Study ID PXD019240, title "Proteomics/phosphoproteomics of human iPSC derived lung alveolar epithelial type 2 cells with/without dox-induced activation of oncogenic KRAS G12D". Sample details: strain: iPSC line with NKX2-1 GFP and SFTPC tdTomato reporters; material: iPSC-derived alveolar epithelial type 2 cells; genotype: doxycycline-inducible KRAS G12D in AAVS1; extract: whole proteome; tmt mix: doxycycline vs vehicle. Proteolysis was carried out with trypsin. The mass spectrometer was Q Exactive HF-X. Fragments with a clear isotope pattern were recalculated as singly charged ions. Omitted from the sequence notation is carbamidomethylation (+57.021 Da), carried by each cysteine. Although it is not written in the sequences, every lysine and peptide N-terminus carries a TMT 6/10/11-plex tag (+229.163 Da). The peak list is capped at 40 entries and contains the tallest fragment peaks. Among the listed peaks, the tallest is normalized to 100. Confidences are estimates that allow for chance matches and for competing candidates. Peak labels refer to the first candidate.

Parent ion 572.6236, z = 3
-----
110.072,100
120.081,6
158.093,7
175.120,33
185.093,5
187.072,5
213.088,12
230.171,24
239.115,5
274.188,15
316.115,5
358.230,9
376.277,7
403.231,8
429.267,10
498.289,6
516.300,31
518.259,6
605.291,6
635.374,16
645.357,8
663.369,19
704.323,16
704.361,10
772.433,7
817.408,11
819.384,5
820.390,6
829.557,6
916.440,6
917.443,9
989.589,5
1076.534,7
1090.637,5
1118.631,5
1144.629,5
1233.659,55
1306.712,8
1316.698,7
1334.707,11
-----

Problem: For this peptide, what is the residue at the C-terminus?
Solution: R (arginine).

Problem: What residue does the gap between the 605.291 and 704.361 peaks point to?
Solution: The two peaks differ by 99.070; this matches valine (V), residue mass 99.068.

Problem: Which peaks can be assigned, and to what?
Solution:
m/z 175.120: y1 +R
m/z 274.188: y2 +V
m/z 403.231: y3 +E
m/z 518.259: y4 +D
m/z 605.291: y5 +S
m/z 704.361: y6 +V
m/z 819.384: y7 +D
m/z 916.440: y8 +P
m/z 358.230: b1 +Q
m/z 429.267: b2 +A
m/z 516.300: b3 +S
m/z 663.369: b4 +F
m/z 158.093: y1-NH3
m/z 498.289: b3-H2O
m/z 645.357: b4-H2O
m/z 635.374: a4
m/z 185.093: int PD-CO
m/z 213.088: int PD
m/z 110.072: imm H
m/z 120.081: imm F
m/z 230.171: whole tag

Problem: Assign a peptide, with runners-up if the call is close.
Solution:
- QASFHPDVSDEVR | high

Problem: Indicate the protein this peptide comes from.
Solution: Talin-2 (TLN2, Q9Y4G6), residues 2222 to 2234.